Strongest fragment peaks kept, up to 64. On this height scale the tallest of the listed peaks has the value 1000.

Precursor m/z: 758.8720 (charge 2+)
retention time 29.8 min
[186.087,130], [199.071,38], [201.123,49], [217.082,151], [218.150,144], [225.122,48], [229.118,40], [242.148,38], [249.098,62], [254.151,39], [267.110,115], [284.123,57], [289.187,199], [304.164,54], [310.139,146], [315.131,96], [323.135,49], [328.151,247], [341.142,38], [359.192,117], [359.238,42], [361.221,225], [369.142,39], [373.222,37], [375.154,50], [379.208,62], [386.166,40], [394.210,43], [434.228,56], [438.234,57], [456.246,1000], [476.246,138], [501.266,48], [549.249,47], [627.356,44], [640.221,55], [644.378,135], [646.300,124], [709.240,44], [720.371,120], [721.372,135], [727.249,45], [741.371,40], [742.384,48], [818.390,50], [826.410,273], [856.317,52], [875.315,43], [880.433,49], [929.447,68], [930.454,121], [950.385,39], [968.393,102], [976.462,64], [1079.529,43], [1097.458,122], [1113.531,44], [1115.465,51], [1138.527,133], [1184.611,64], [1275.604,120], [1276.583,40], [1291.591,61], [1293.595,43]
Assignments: 218.150 (y2); 289.187 (y3); 880.433 (y8); 1138.527 (y10); 242.148 (b2); 379.208 (b3); 968.393 (b8); 1115.465 (b9); 201.123 (y2-NH3); 225.122 (b2-NH3); 950.385 (b8-H2O); 1097.458 (b9-H2O)
Sequences that fit:
- LQHEEDESFIAAK (prob. 0.99)
Mods: none
Theoretical neutral mass: 1515.7205 Da
Explained intensity: 17%
Bond coverage: 7 of 12
Taxon: Leishmania mexicana
Neutral mass: 1515.729 Da
Order not fixed by the main ion series: L1-Q2, D6-S8, A12-K13

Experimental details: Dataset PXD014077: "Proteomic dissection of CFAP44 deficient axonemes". Derived from Leishmania mexicana MHOM/GT/2001/U1103. Protein digestion was performed with trypsin. Spectra from Q Exactive, fragmentation method HCD.